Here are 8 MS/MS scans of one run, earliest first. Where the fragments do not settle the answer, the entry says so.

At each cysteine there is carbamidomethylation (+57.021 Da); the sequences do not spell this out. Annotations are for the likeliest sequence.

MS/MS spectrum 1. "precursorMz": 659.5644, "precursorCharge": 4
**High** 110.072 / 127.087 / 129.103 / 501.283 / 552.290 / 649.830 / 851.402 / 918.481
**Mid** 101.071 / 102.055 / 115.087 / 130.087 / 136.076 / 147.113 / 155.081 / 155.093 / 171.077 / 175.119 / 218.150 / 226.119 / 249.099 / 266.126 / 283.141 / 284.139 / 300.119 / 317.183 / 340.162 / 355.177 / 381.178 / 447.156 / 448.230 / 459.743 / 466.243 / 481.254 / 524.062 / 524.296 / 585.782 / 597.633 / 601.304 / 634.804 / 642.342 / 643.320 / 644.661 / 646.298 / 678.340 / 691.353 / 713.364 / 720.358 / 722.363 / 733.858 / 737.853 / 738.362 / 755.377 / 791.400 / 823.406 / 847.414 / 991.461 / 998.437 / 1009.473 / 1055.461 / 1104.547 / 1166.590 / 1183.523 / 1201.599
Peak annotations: 552.290 [b6], 649.830 [y13²⁺], 918.481 [y9], 129.103 [y1-H2O], 851.402 [b9], 601.304 [y12²⁺], 1201.599 [y12], 524.296 [a6], 147.113 [y1], 300.119 [int. P(ox)GE], 678.340 [y14²⁺], 317.183 [y3], 459.743 [y9²⁺], 1055.461 [b11], 130.087 [y1-NH3], 101.071 [imm. Q], 283.141 [int. GPQ], 447.156 [int. P(ox)GEM(ox)], 340.162 [int. GPQG], 991.461 [b11-CH4SO], 102.055 [imm. E], 733.858 [y15-NH3²⁺], 998.437 [b10], 381.178 [int. PPGE], 823.406 [a9], 1104.547 [y11], 722.363 [b8], 481.254 [b5]
Plausible peptides:
  RGPP(ox)GAP(ox)GEM(ox)GPQGPPGEP(ox)GFRGAP(ox)GK (likely)

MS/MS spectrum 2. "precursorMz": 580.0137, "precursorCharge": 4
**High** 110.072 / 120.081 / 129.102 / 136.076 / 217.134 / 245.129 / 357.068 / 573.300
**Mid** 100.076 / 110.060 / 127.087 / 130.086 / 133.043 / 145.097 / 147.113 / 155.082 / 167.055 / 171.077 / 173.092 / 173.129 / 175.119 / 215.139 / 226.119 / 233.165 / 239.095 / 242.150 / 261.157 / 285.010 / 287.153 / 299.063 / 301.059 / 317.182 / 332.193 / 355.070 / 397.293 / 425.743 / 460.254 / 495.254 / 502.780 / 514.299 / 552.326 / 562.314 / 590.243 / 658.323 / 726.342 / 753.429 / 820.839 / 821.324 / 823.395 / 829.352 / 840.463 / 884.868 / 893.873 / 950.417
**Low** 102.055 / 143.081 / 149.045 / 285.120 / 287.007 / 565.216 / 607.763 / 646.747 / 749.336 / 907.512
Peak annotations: 129.102 [y1-H2O], 120.081 [imm. F], 136.076 [imm. Y], 110.072 [imm. H], 145.097 [a2], 893.873 [y15²⁺], 147.113 [y1], 261.157 [y2], 495.254 [y4], 173.092 [b2], 829.352 [y14²⁺], 130.086 [y1-NH3], 155.082 [b2-H2O], 332.193 [y3], 242.150 [a3], 658.323 [y5], 884.868 [y15-H2O²⁺], 950.417 [y16²⁺], 133.043 [imm. C(cam)], 820.839 [y14-NH3²⁺], 102.055 [imm. E], 749.336 [y13²⁺]
Plausible peptides:
  ATPFIECNGGRGTCHYYANK at M+1 (confident)
Residues the ladder does not order: A1-T2, P3-F4, N8-H15

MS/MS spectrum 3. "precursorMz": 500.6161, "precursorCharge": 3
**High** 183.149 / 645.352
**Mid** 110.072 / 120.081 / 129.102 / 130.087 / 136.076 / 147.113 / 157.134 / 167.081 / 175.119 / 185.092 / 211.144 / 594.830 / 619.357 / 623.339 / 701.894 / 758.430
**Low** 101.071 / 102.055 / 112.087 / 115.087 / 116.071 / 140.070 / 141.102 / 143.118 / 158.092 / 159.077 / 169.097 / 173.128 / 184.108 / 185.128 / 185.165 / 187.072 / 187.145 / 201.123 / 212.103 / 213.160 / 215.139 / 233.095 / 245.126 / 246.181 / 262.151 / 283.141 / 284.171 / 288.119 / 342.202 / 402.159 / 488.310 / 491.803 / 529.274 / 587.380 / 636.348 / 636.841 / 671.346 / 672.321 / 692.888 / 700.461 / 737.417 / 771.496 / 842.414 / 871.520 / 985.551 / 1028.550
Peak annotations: 645.352 [y11²⁺], 183.149 [a2], 701.894 [y12²⁺], 175.119 [y1], 619.357 [y5], 120.081 [imm. F], 594.830 [y10²⁺], 211.144 [b2], 758.430 [y6-NH3], 636.348 [y11-H2O²⁺], 245.126 [y2-NH3], 159.077 [int. TG], 636.841 [y11-NH3²⁺], 173.128 [int. IS-CO], 158.092 [y1-NH3], 692.888 [y12-H2O²⁺], 102.055 [imm. E], 215.139 [int. IT], 112.087 [imm. R-NH3], 201.123 [int. IS], 187.145 [int. IT-CO], 871.520 [y7-NH3], 402.159 [int. TGEN], 985.551 [y8-NH3], 262.151 [y2], 187.072 [int. GE], 288.119 [int. TGE]
Plausible peptides:
  PITGENIRPFISR (confident)
Residues the ladder does not order: G4-R8, P9-I11

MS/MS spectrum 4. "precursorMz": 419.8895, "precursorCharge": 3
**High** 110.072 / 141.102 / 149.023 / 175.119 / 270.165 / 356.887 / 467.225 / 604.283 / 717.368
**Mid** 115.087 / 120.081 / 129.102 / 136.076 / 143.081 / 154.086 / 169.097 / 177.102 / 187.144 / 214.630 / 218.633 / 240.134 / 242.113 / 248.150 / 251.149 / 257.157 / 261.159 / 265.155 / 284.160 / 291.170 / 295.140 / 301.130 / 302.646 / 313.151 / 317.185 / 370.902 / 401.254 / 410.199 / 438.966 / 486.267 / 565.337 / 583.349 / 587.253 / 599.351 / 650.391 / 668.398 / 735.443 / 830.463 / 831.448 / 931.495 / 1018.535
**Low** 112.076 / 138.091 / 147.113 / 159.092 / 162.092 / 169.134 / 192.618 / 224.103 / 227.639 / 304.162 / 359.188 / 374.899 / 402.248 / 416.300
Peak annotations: 604.283 [y4], 110.072 [imm. H], 175.119 [y1], 717.368 [y5], 141.102 [a2], 467.225 [y3], 302.646 [y4²⁺], 169.097 [b2], 240.134 [b3], 136.076 [imm. Y], 931.495 [y7], 587.253 [y4-NH3], 410.199 [b5-H2O], 1018.535 [y8], 304.162 [y2], 359.188 [y5²⁺]
Plausible peptides:
  PAASTILHYER (confident)
Residues the ladder does not order: P1-A2, T5-I6

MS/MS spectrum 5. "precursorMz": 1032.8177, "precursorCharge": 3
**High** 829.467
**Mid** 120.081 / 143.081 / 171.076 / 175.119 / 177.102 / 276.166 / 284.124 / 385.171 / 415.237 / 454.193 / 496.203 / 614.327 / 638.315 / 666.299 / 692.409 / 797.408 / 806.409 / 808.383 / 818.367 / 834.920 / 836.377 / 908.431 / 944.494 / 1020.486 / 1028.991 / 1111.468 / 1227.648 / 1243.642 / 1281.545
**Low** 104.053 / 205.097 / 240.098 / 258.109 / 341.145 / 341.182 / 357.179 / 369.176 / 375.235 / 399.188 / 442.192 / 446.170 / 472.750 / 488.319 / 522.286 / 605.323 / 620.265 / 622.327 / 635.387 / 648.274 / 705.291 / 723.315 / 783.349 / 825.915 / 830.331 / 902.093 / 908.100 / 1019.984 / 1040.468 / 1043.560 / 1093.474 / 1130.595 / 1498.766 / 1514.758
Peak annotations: 829.467 [y7], 806.409 [y15²⁺], 1227.648 [y11], 944.494 [y8], 171.076 [int. P(ox)G], 692.409 [y6], 614.327 [y11²⁺], 177.102 [a2], 496.203 [int. P(ox)P(ox)GPD], 1028.991 [y20²⁺], 385.171 [int. P(ox)P(ox)GT], 143.081 [int. P(ox)G-CO], 120.081 [imm. F], 175.119 [y1], 284.124 [int. P(ox)GP(ox)], 834.920 [y16²⁺], 797.408 [y15-H2O²⁺], 276.166 [y2], 454.193 [int. P(ox)GP(ox)P(ox)G], 415.237 [y7²⁺], 1020.486 [y20-NH3²⁺], 488.319 [y4], 341.145 [int. GP(ox)P(ox)G], 258.109 [int. P(ox)GS], 472.750 [y8²⁺], 605.323 [y11-H2O²⁺], 375.235 [y3], 635.387 [y5], 1130.595 [y10], 1040.468 [b11], 369.176 [int. P(ox)GTP], 1043.560 [y9], 104.053 [imm. M], 205.097 [b2], 446.170 [int. P(ox)GSMG], 1019.984 [y20-H2O²⁺], 341.182 [int. GLP(ox)G], 825.915 [y16-H2O²⁺], 1498.766 [y14], 399.188 [int. DGLP(ox)], 240.098 [int. P(ox)GS-H2O], 522.286 [y9²⁺]
Plausible peptides:
  GFP(ox)GP(ox)P(ox)GPDGLP(ox)GSMGP(ox)P(ox)GTPSVDHGFLVTR (unlikely)
  GFP(ox)GP(ox)P(ox)GPDGLPGSM(ox)GP(ox)P(ox)GTPSVDHGFLVTR (unlikely)
  GFP(ox)GPP(ox)GP(ox)DGLPGSM(ox)GP(ox)P(ox)GTPSVDHGFLVTR (unlikely)
Same sequence; the site is what is uncertain.

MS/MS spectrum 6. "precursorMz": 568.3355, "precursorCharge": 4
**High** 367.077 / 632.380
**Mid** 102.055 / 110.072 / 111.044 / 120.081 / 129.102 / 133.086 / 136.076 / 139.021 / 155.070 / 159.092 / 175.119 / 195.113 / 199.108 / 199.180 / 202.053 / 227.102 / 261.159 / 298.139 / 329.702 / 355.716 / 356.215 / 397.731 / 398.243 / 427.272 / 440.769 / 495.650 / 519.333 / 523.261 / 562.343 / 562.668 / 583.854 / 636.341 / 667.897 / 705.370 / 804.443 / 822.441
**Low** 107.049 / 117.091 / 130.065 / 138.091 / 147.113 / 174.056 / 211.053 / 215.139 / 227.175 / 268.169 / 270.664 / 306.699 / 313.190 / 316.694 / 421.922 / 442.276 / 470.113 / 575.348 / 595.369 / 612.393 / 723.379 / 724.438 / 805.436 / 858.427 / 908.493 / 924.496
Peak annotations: 632.380 [y12²⁺], 519.333 [y10²⁺], 667.897 [y13²⁺], 175.119 [y1], 583.854 [y11²⁺], 298.139 [int. APE], 110.072 [imm. H], 822.441 [b8], 804.443 [b8-H2O], 523.261 [b5], 427.272 [y8²⁺], 705.370 [b7-H2O], 102.055 [imm. E], 636.341 [b6], 723.379 [b7], 421.922 [y12³⁺], 724.438 [y14²⁺], 306.699 [y5²⁺], 595.369 [y5-NH3], 612.393 [y5]
Plausible peptides:
  LSHNALSVLAPEALAGLPALRR at M+1 (confident)
Residues the ladder does not order: L1-A5, A13-L14, A15-L17, P18-R21

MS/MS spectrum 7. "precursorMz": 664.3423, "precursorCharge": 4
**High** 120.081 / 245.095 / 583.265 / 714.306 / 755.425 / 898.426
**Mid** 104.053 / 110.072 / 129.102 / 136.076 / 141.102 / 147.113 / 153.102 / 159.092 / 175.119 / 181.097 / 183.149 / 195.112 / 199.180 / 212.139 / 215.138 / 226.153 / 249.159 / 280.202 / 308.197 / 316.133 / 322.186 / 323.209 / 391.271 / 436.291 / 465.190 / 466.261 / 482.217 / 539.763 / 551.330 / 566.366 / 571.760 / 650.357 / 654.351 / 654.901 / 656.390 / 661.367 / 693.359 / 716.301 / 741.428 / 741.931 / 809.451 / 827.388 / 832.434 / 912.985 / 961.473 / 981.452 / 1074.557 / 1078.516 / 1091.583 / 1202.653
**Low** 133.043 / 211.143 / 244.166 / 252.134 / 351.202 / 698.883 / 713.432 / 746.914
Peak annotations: 714.306 [y5], 755.425 [b13²⁺], 245.095 [int. PM(ox)], 120.081 [imm. F], 898.426 [y7], 583.265 [y4], 961.473 [b8], 308.197 [int. PPI], 136.076 [imm. Y], 1074.557 [b9], 650.357 [b11²⁺], 1202.653 [b10], 827.388 [y6], 316.133 [int. PM(ox)A], 571.760 [y9²⁺], 195.112 [int. PP], 436.291 [int. IKPP], 175.119 [y1], 661.367 [b5], 323.209 [int. KPP], 832.434 [b7], 183.149 [int. PI-CO], 539.763 [y9-CH4SO²⁺], 1078.516 [y9-CH4SO], 482.217 [y3], 249.159 [a2], 226.153 [int. KP], 912.985 [b16²⁺], 466.261 [b12³⁺], 465.190 [y3-NH3], 104.053 [imm. M], 322.186 [y2], 133.043 [imm. C(cam)], 746.914 [b13-NH3²⁺], 698.883 [b12²⁺], 211.143 [int. PI]
Plausible peptides:
  YLRLDGNEIKPPIPM(ox)ALMTCFR at M+3 (likely)
  YLRLDGNEIKPPIP(ox)MALMTCFR at M+3 (unlikely)
Same sequence; the site is what is uncertain.

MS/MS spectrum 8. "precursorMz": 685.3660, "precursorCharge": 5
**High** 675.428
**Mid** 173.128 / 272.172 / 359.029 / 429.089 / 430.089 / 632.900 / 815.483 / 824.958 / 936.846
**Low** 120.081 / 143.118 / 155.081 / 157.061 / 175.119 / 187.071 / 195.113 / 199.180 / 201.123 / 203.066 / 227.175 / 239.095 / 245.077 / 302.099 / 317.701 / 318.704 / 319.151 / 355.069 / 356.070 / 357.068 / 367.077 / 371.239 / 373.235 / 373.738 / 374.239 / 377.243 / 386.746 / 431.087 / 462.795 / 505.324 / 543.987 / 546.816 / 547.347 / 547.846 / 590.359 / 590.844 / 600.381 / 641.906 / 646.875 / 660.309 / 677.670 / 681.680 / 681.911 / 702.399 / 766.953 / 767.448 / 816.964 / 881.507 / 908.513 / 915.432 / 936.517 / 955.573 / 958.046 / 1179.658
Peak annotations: 936.846 [y25³⁺+i], 824.958 [y14²⁺], 173.128 [a2], 272.172 [y2], 767.448 [y13²⁺], 201.123 [b2], 881.507 [y15²⁺], 302.099 [int. DEG], 936.517 [y25³⁺], 646.875 [y11²⁺], 120.081 [imm. F], 660.309 [int. PSRGFD], 546.816 [y9²⁺], 600.381 [y5], 175.119 [y1], 371.239 [y3], 955.573 [y8], 1179.658 [y10]
Plausible peptides:
  LSDEGLPSRGFDVSSILDLQLSHNQLTKVPR at M+1 (probable)
Residues the ladder does not order: L1-S2, D3-L6, P7-I16, L19-Q20, N24-L26, T27-K28

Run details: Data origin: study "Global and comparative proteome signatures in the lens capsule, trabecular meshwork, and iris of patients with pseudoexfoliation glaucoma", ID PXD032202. The sample under study is from Homo sapiens. Sample conditions: clinical group: pseudoexfoliation glaucoma. Peptides were produced with trypsin as the protease. The measurements used Q Exactive as the mass spectrometer and HCD for fragmentation.